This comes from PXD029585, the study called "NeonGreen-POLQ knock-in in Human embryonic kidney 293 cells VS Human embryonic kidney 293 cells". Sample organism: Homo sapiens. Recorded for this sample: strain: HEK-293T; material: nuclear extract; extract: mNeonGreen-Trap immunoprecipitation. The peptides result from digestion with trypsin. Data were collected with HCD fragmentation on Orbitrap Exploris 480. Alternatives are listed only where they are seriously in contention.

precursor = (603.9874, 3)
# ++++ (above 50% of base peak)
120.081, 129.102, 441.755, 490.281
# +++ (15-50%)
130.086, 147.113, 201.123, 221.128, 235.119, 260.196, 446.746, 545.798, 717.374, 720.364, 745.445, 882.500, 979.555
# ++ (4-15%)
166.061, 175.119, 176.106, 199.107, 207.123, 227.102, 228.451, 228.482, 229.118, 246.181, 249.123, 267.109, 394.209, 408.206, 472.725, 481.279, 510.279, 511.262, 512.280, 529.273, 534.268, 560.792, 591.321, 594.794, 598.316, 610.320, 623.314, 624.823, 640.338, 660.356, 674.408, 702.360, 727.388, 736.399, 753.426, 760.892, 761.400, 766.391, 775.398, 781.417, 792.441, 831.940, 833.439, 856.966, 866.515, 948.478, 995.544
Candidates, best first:
1. FTKDVSHEIIQHEVK (very high, 99%)
Modified residues: none; Calculated mass: 1808.9421 Da; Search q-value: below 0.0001; Source protein: E3 ubiquitin-protein ligase RBBP6 (RBBP6, Q7Z6E9); Protein positions: 1376-1390; Taxon: Homo sapiens; Measured neutral mass: 1808.940 Da
Ions assigned: 120.08: F immonium, 129.10: y(1)-H2O, 130.09: y(1)-NH3, 147.11: y(1), 221.13: a(2), 246.18: y(2), 249.12: b(2), 408.21: b(7)++, 472.73: b(8)++, 512.28: y(4), 529.27: b(9)++, 591.32: b(5), 598.32: prec-NH3+++, 610.32: y(10)++, 623.31: y(5)-NH3, 640.34: y(5), 717.37: y(12)++, 736.40: y(6)-NH3, 753.43: y(6), 781.42: y(13)++, 831.94: y(14)++, 866.52: y(7), 995.54: y(8)
Likely also present: VEPHATIAEIK, charge 2, m/z 604.34; its peaks: 229.12: b(2), 260.20: y(2), 534.27: b(5), 674.41: y(6), 745.45: y(7), 882.50: y(8), 948.48: b(9), 979.56: y(9)